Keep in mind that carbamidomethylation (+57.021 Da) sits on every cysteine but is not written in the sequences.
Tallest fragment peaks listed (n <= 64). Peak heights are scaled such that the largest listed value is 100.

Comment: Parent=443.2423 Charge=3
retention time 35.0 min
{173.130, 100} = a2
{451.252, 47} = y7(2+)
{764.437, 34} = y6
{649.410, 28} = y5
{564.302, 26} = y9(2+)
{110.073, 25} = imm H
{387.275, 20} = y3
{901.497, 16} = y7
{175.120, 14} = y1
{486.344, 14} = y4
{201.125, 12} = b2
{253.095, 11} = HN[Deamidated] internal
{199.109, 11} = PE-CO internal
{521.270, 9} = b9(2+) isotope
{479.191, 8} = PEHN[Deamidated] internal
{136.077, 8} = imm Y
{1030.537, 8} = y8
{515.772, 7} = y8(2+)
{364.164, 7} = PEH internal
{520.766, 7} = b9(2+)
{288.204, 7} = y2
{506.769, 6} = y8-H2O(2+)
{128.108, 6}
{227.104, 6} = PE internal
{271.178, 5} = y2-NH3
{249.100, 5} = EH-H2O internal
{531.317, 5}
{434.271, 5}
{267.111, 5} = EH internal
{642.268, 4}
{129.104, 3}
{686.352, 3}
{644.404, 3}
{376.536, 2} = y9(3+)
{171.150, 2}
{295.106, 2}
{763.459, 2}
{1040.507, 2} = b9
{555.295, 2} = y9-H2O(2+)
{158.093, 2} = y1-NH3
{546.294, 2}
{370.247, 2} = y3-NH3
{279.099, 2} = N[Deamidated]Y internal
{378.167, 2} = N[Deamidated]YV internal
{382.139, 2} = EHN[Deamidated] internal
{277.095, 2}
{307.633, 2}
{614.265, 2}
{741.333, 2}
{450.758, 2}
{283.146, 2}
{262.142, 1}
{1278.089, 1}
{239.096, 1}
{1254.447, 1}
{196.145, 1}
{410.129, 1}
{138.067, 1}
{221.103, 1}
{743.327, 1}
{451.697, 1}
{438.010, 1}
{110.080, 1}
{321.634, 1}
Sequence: SLPEHN[Deamidated]YVVLR
Assignment confidence: almost certain, 99%
Elemental formula: C60H94N16O18
Theoretical neutral mass: 1326.6932 Da
Intensity explained: 88%
Order not shown by the fragments: S1-L2

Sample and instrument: The sample was taken from Homo sapiens. Protease: trypsin. Dissociation method: HCD.